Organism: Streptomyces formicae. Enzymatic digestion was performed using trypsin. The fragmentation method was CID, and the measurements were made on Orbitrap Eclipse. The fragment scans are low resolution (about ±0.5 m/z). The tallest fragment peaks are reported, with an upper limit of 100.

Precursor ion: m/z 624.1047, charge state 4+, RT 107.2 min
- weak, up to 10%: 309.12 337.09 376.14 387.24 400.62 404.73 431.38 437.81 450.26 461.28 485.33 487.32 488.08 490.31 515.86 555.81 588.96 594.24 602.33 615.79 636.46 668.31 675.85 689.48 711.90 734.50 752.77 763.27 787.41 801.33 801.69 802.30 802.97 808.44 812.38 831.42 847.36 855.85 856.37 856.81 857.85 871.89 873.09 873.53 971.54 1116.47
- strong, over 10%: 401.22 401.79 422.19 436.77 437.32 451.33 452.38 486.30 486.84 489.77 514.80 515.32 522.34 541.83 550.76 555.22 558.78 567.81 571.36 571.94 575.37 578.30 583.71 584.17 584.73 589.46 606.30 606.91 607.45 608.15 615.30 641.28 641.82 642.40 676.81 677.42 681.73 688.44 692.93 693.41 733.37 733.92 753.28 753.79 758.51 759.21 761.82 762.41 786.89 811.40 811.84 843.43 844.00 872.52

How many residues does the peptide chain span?
Its length is 20 residues.

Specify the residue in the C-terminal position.
Lysine, K.

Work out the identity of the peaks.
y1+ 451.33, y2+ 522.34, y3+ 636.46, y5+ 808.44, y6++ 461.28, y10++ 641.28, y11++ 676.81, y12++ 733.37, y13++ 761.82, y14++ 811.84, b4+ 688.44, b5+ 801.69, b6+ 872.52, b7+ 971.54, b10++ 606.91, b12++ 692.93, b13++ 758.51, b14++ 786.89, b15++ 843.43, y1+ iso1 452.38, b4+ iso1 689.48

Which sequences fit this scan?
(tmtpro)-NVIGLAVGIADGMGLGDNAK(tmtpro) (confident, 99%)